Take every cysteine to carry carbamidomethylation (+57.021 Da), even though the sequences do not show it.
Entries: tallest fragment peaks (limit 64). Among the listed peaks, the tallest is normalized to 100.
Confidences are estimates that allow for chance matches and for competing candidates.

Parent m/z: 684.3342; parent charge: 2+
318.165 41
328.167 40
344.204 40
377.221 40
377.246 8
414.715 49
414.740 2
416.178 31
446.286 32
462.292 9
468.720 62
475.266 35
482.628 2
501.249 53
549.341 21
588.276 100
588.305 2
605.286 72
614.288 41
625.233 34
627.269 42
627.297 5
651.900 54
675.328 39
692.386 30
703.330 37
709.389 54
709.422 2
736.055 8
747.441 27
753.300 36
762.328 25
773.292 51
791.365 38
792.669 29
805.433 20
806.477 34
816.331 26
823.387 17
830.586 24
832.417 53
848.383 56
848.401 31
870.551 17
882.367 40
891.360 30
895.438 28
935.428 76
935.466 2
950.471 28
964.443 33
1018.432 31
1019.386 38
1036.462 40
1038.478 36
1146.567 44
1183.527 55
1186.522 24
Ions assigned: {"y5": 605.286, "y6": 791.365, "y7": 848.383, "y8": 935.428, "y9": 1036.462, "y10": 1183.527, "y7-NH3++": 416.178, "precursor-H2O++": 675.328}
Call: ALFTSGWNNTEK 99%
Theoretical neutral mass: 1366.6517 Da | Precursor error: +1.5 ppm | Bonds covered: 6 of 11 | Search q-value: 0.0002

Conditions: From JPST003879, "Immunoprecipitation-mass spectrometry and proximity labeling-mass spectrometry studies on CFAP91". organism=Mus musculus. Sample conditions: method: nanoLC-MS/MS, timsTOF Pro. The protease used was trypsin.